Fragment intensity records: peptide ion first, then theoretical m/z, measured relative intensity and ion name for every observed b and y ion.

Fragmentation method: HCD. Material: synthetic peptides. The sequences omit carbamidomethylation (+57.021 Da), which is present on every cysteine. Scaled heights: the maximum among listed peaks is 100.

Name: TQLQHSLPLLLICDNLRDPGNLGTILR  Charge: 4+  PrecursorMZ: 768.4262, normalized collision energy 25
ion at 857.439, 100 <y15++>;
ion at 566.330, 73 <b10++>;
ion at 913.981, 67 <y16++>;
ion at 622.872, 46 <b11++>;
ion at 970.523, 37 <y17++>;
ion at 509.788, 32 <b9++>;
ion at 559.356, 28 <y5+>;
ion at 777.423, 26 <y14++>;
ion at 808.431, 19 <b7+>;
ion at 453.246, 17 <b8++>;
ion at 1018.568, 16 <b9+>;
ion at 755.091, 15 <y20+++>;
ion at 609.656, 14 <y16+++>;
ion at 1027.065, 14 <y18++>;
ion at 1131.652, 13 <b10+>;
ion at 1244.736, 10 <b11+>;
ion at 679.414, 10 <b12++>;
ion at 647.351, 8 <y17+++>;
ion at 719.910, 8 <y13++>;
ion at 838.116, 8 <b22+++>;
ion at 606.346, 7 <y11++>;
ion at 571.962, 6 <y15+++>;
ion at 940.557, 6 <y9+>;
ion at 672.440, 6 <y6+>;
ion at 905.484, 6 <b8+>;
ion at 685.046, 5 <y18+++>;
ion at 470.782, 5 <y9++>;
ion at 1132.133, 4 <y20++>;
ion at 404.719, 4 <b7++>;
ion at 230.114, 4 <b2+>;
ion at 1066.070, 4 <b18++>;
ion at 1200.129, 4 <b21++>;
ion at 502.335, 3 <y4+>;
ion at 1083.607, 3 <y19++>;
ion at 662.888, 3 <y12++>;
ion at 930.506, 2 <b16++>;
ion at 695.347, 2 <b6+>;
ion at 786.483, 2 <y7+>;
ion at 759.429, 2 <b13++>;
ion at 1357.820, 2 <b12+>;
ion at 401.287, 2 <y3+>;
ion at 1008.557, 2 <b17++>;
ion at 1143.107, 2 <b20++>;
ion at 843.505, 2 <y8+>;
ion at 947.864, 2 <y25+++>;
ion at 608.315, 1 <b5+>;
ion at 175.119, 1 <y1+>;
ion at 336.724, 1 <y6++>;
ion at 1055.584, 1 <y10+>;
ion at 762.407, 1 <b20+++>;
ion at 343.198, 1 <b3+>;
ion at 348.177, 1 <b6++>;
ion at 288.203, 1 <y2+>;
ion at 873.964, 1 <b15++>;
ion at 528.296, 1 <y10++>;
ion at 393.745, 1 <y7++>;
ion at 800.422, 1 <b21+++>

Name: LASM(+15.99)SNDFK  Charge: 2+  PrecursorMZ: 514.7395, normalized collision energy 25
ion at 844.351, 100 <y7+>;
ion at 422.679, 55 <y7++>;
ion at 185.128, 49 <b2+>;
ion at 915.388, 33 <y8+>;
ion at 294.181, 30 <y2+>;
ion at 506.228, 24 <b5+>;
ion at 610.283, 21 <y5+>;
ion at 458.197, 15 <y8++>;
ion at 757.319, 12 <y6+>;
ion at 735.298, 10 <b7+>;
ion at 147.113, 6 <y1+>;
ion at 272.160, 5 <b3+>;
ion at 523.251, 4 <y4+>;
ion at 379.163, 3 <y6++>;
ion at 419.196, 3 <b4+>;
ion at 409.208, 2 <y3+>;
ion at 882.366, 1 <b8+>;
ion at 620.271, 1 <b6+>

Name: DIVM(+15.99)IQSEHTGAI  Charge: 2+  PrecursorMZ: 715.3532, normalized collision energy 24
ion at 601.298, 100 <y11++>;
ion at 475.222, 77 <b4+>;
ion at 955.484, 68 <y9+>;
ion at 842.400, 66 <y8+>;
ion at 1102.520, 64 <y10+>;
ion at 229.118, 58 <b2+>;
ion at 714.342, 55 <y7+>;
ion at 328.187, 45 <b3+>;
ion at 588.306, 30 <b5+>;
ion at 551.763, 28 <y10++>;
ion at 649.806, 28 <b12++>;
ion at 1201.588, 15 <y11+>;
ion at 627.310, 14 <y6+>;
ion at 614.287, 13 <b11++>;
ion at 498.267, 13 <y5+>;
ion at 716.365, 12 <b6+>;
ion at 132.102, 8 <y1+>;
ion at 203.139, 7 <y2+>;
ion at 361.208, 6 <y4+>;
ion at 803.397, 6 <b7+>;
ion at 1069.498, 5 <b9+>;
ion at 1298.604, 4 <b12+>;
ion at 1227.567, 2 <b11+>;
ion at 585.777, 2 <b10++>;
ion at 260.160, 2 <y3+>;
ion at 1170.546, 2 <b10+>

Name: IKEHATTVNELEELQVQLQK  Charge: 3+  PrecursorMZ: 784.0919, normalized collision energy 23
ion at 747.875, 100 <b13++>;
ion at 618.833, 72 <b11++>;
ion at 804.417, 70 <b14++>;
ion at 683.354, 62 <b12++>;
ion at 743.441, 61 <y6+>;
ion at 868.447, 59 <b15++>;
ion at 917.981, 58 <b16++>;
ion at 516.314, 52 <y4+>;
ion at 562.291, 46 <b10++>;
ion at 1114.610, 43 <y9+>;
ion at 982.010, 42 <b17++>;
ion at 147.113, 39 <y1+>;
ion at 615.382, 39 <y5+>;
ion at 985.568, 38 <y8+>;
ion at 856.525, 35 <y7+>;
ion at 388.255, 33 <y3+>;
ion at 275.171, 28 <y2+>;
ion at 428.766, 7 <y7++>

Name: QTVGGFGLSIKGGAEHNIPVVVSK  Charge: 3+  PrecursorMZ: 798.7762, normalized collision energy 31
ion at 628.403, 100 <y6+>;
ion at 234.145, 92 <y2+>;
ion at 1033.573, 49 <y21++>;
ion at 147.113, 48 <y1+>;
ion at 230.114, 45 <b2+>;
ion at 333.213, 44 <y3+>;
ion at 432.282, 34 <y4+>;
ion at 903.018, 33 <y18++>;
ion at 1083.108, 24 <y22++>;
ion at 1306.711, 22 <y13+>;
ion at 817.965, 20 <y16++>;
ion at 1005.063, 18 <y20++>;
ion at 855.530, 18 <y8+>;
ion at 329.182, 17 <b3+>;
ion at 496.798, 15 <y9++>;
ion at 717.907, 15 <y14++>;
ion at 443.225, 13 <b5+>;
ion at 992.589, 12 <y9+>;
ion at 741.487, 12 <y7+>;
ion at 653.859, 12 <y13++>;
ion at 760.399, 12 <b8+>;
ion at 1434.806, 10 <y14+>;
ion at 960.515, 9 <b10+>;
ion at 1249.690, 8 <y12+>;
ion at 770.399, 8 <b16++>;
ion at 774.449, 6 <y15++>

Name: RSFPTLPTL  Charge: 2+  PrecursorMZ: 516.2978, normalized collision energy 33
ion at 702.393, 100 <b6+>;
ion at 330.202, 49 <y3+>;
ion at 589.309, 29 <b5+>;
ion at 233.150, 15 <y2+>;
ion at 900.494, 8 <b8+>;
ion at 132.102, 7 <y1+>;
ion at 391.209, 5 <b3+>;
ion at 443.286, 2 <y4+>;
ion at 244.140, 2 <b2+>;
ion at 295.158, 1 <b5++>;
ion at 488.262, 1 <b4+>;
ion at 244.634, 1 <b4++>;
ion at 400.227, 1 <b7++>

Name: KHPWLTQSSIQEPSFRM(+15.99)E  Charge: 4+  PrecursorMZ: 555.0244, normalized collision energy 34
ion at 391.679, 100 <y6++>;
ion at 782.350, 84 <y6+>;
ion at 148.060, 81 <y1+>;
ion at 685.297, 42 <y5+>;
ion at 533.277, 36 <b9++>;
ion at 266.161, 33 <b2+>;
ion at 549.293, 22 <b4+>;
ion at 598.265, 17 <y4+>;
ion at 662.377, 15 <b5+>;
ion at 653.849, 15 <b11++>;
ion at 589.819, 14 <b10++>;
ion at 451.197, 12 <y3+>;
ion at 446.245, 11 <b7++>;
ion at 1065.548, 10 <b9+>;
ion at 489.761, 9 <b8++>;
ion at 911.393, 9 <y7+>;
ion at 382.216, 6 <b6++>;
ion at 763.425, 6 <b6+>;
ion at 295.096, 4 <y2+>;
ion at 978.516, 4 <b8+>;
ion at 1178.632, 3 <b10+>;
ion at 363.214, 3 <b3+>

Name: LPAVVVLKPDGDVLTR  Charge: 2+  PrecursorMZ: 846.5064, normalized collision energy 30
ion at 872.447, 100 <y8+>;
ion at 579.386, 43 <b6+>;
ion at 1113.626, 43 <y10+>;
ion at 1000.542, 36 <y9+>;
ion at 480.318, 33 <b5+>;
ion at 1212.695, 27 <y11+>;
ion at 381.250, 22 <b4+>;
ion at 488.319, 17 <y4+>;
ion at 1311.763, 16 <y12+>;
ion at 789.964, 16 <y15++>;
ion at 692.471, 16 <b7+>;
ion at 660.367, 15 <y6+>;
ion at 282.181, 14 <b3+>;
ion at 820.565, 10 <b8+>;
ion at 656.385, 10 <y12++>;
ion at 175.119, 8 <y1+>;
ion at 211.144, 7 <b2+>;
ion at 606.851, 7 <y11++>;
ion at 705.919, 3 <y13++>;
ion at 1481.869, 3 <y14+>

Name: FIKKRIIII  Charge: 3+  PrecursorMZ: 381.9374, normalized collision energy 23
ion at 506.855, 100 <b8++>;
ion at 450.313, 28 <b7++>;
ion at 132.102, 26 <y1+>;
ion at 442.326, 6 <y7++>;
ion at 498.868, 4 <y8++>;
ion at 261.160, 3 <b2+>;
ion at 899.619, 3 <b7+>;
ion at 245.186, 2 <y2+>;
ion at 393.771, 2 <b6++>;
ion at 786.535, 1 <b6+>;
ion at 337.229, 1 <b5++>;
ion at 755.550, 1 <y6+>

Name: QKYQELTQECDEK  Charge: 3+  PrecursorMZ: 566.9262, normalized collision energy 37
ion at 909.362, 100 <y7+>;
ion at 680.256, 93 <y5+>;
ion at 551.213, 83 <y4+>;
ion at 276.155, 64 <y2+>;
ion at 808.314, 47 <y6+>;
ion at 147.113, 36 <y1+>;
ion at 391.182, 35 <y3+>;
ion at 677.325, 21 <b5+>;
ion at 420.224, 18 <b3+>;
ion at 1022.446, 8 <y8+>;
ion at 548.283, 6 <b4+>

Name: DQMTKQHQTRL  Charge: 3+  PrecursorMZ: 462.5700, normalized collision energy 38
ion at 654.368, 100 <y5+>;
ion at 517.309, 73 <y4+>;
ion at 782.427, 66 <y6+>;
ion at 244.093, 50 <b2+>;
ion at 389.251, 36 <y3+>;
ion at 506.288, 28 <y8++>;
ion at 571.809, 25 <y9++>;
ion at 327.688, 22 <y5++>;
ion at 455.764, 19 <y7++>;
ion at 910.522, 12 <y7+>;
ion at 288.203, 9 <y2+>

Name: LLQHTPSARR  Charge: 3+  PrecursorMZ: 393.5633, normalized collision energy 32
ion at 476.757, 100 <y8++>;
ion at 412.728, 84 <y7++>;
ion at 175.119, 76 <y1+>;
ion at 533.299, 76 <y9++>;
ion at 586.342, 56 <y5+>;
ion at 344.198, 53 <y6++>;
ion at 293.675, 33 <y5++>;
ion at 227.175, 19 <b2+>;
ion at 687.390, 17 <y6+>;
ion at 166.114, 2 <y2++>

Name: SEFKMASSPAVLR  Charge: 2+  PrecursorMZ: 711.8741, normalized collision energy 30
ion at 931.503, 100 <y9+>;
ion at 800.462, 78 <y8+>;
ion at 729.425, 45 <y7+>;
ion at 603.837, 30 <y11++>;
ion at 530.303, 28 <y10++>;
ion at 217.082, 22 <b2+>;
ion at 623.286, 19 <b5+>;
ion at 642.393, 16 <y6+>;
ion at 1059.598, 14 <y10+>;
ion at 555.361, 14 <y5+>;
ion at 694.323, 11 <b6+>;
ion at 364.150, 11 <b3+>;
ion at 492.245, 7 <b4+>;
ion at 175.119, 5 <y1+>;
ion at 1206.666, 4 <y11+>;
ion at 288.203, 4 <y2+>;
ion at 781.355, 3 <b7+>;
ion at 868.387, 2 <b8+>;
ion at 668.358, 2 <y12++>;
ion at 1135.545, 1 <b11+>;
ion at 387.271, 1 <y3+>;
ion at 1248.629, 1 <b12+>;
ion at 1036.477, 1 <b10+>;
ion at 518.742, 1 <b10++>

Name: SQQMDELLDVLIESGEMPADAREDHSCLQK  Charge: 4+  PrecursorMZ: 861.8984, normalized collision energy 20
ion at 966.436, 100 <b26+++>;
ion at 965.923, 59 <y17++>;
ion at 922.407, 57 <y16++>;
ion at 1030.444, 45 <y18++>;
ion at 1086.986, 30 <y19++>;
ion at 216.098, 29 <b2+>;
ion at 763.854, 25 <y13++>;
ion at 1159.530, 24 <b10+>;
ion at 1060.462, 17 <b9+>;
ion at 945.435, 17 <b8+>;
ion at 1272.614, 16 <b11+>;
ion at 344.156, 16 <b3+>;
ion at 832.351, 13 <b7+>;
ion at 1193.062, 11 <y21++>;
ion at 772.377, 11 <y6+>;
ion at 762.688, 9 <y20+++>;
ion at 893.896, 8 <y15++>;
ion at 475.197, 6 <b4+>